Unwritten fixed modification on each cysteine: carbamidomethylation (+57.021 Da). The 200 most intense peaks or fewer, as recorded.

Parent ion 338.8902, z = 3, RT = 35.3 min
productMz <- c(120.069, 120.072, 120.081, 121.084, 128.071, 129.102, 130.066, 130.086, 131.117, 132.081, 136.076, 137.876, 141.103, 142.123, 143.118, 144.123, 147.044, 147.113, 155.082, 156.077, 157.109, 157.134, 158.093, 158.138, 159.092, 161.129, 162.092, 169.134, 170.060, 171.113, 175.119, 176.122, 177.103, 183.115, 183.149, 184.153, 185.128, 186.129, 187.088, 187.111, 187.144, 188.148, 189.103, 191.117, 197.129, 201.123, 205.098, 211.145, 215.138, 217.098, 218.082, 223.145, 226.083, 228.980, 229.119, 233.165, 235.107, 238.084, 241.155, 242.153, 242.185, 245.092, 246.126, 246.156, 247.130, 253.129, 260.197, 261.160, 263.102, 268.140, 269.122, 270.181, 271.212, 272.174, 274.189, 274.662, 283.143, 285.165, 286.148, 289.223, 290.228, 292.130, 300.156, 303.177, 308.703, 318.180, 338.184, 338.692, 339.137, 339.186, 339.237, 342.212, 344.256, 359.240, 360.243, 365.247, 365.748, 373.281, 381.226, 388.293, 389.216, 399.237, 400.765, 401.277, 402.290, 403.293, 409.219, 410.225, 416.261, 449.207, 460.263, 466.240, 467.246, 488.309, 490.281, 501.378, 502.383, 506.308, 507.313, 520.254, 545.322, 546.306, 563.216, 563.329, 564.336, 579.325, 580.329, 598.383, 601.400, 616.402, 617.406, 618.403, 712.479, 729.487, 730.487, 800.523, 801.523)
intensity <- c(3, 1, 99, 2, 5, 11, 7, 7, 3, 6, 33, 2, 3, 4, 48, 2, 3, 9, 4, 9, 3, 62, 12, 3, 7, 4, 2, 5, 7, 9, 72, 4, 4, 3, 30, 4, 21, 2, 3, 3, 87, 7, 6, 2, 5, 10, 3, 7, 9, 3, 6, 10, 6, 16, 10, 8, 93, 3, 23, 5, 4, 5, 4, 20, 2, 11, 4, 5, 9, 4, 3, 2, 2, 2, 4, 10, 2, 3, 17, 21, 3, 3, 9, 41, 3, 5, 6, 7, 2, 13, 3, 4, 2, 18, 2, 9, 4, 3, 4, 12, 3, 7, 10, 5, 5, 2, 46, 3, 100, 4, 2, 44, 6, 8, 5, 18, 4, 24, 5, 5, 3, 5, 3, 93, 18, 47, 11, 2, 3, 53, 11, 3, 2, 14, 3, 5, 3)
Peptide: TLALDIVK[Methyl]K
Match probability: 75%
Competing matches: another sequence or form 25%
Observed mass: 1013.649 Da
Fragment matches: 129.10 y1-H2O, 130.09 y1-NH3, 147.11 y1, 187.14 a2, 188.15 a2 iso1, 197.13 b2-H2O, 215.14 b2, 271.21 y2-H2O, 289.22 y2, 290.23 y2 iso1, 308.70 y5^2, 365.25 y6^2, 365.75 y6^2 iso1, 388.29 y3, 400.77 y7^2, 501.38 y4, 502.38 y4 iso1, 616.40 y5, 617.41 y5 iso1, 729.49 y6, 730.49 y6 iso1, 800.52 y7, 801.52 y7 iso1

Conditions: The sample was digested using trypsin. MS/MS on Orbitrap Exploris 480, fragmentation by HCD.